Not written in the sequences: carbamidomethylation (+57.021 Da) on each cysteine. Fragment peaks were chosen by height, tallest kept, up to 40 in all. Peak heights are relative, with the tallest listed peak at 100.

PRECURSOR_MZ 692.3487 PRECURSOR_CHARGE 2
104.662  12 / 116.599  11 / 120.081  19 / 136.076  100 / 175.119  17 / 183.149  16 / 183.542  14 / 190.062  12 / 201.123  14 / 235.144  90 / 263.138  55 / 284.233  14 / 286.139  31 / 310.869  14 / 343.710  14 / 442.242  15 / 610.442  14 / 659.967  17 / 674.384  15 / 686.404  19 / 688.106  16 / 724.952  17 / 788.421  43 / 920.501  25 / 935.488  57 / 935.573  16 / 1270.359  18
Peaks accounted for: 120.081 (imm. F), 136.076 (imm. Y), 175.119 (y1), 286.139 (b3), 674.384 (y6), 788.421 (y7), 935.488 (y8)
Proposed peptide: GDLYFNTGDLLR (strong)
Modifications: none
Molecular formula: C62H94N16O20
Monoisotopic mass: 1382.6830 Da
Mass error: -0.1 ppm
Backbone bonds with an ion: 5 of 11
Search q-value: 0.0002
Source protein: long-chain-fatty-acid--CoA ligase (zgc:101540, A0A671VUI8)
Protein positions: 462-473
Species: Sparus aurata
Observed mass: 1382.683 Da

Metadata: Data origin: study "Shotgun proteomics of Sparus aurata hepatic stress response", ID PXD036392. The sample was prepared from Sparus aurata. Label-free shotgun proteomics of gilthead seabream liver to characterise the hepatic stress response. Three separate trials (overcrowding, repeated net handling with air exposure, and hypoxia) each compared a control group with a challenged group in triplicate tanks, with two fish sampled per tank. Liver proteins extracted in urea/thiourea/CHAPS, cleaned up, SP3 digestion with Trypsin/LysC; 500 ng peptides on nanoLC (50 cm C18 EASY-Spray) coupled to Q Exactive, positive-mode DDA top-10 HCD, label-free. Recorded for this sample: material: liver; trial: net handling; time: 45 days. The proteins had been digested by trypsin. Acquisition was done on Q Exactive.